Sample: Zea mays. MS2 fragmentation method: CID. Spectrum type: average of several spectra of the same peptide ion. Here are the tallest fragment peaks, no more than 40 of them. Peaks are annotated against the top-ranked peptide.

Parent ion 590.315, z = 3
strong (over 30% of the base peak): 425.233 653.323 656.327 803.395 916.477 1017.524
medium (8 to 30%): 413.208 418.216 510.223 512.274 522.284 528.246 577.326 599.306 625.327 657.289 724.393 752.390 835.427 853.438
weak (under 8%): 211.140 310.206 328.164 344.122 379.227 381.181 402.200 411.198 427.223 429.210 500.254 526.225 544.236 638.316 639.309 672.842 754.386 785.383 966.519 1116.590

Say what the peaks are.
mz,ion
413.208,y3
512.274,y4
599.306,y5
656.327,y6
803.395,y7
402.200,y7^2+
916.477,y8
1017.524,y9
1116.590,y10
672.842,y12^2+
211.140,b2
310.206,b3
425.233,b4
522.284,b5
653.323,b6
752.390,b7
853.438,b8
966.519,b9
638.316,y6-H2O
785.383,y7-H2O
835.427,b8-H2O
625.327,a6
724.393,a7
328.164,int. PMV
344.122,int. DPM
381.181,int. GSVH
429.210,int. PMVT

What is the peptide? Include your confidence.
PLVDPMVTLFGSVHEK
Certainty: 99%
Alternative assignments: none in contention

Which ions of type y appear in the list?
y3, y4, y5, y6, y7, y8, y9, y10 and y12.

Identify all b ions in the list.
b2, b3, b4, b5, b6, b7, b8 and b9.

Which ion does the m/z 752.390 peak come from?
m/z 752.390, ion b7, the first 7 residues (PLVDPMV), charge 1+.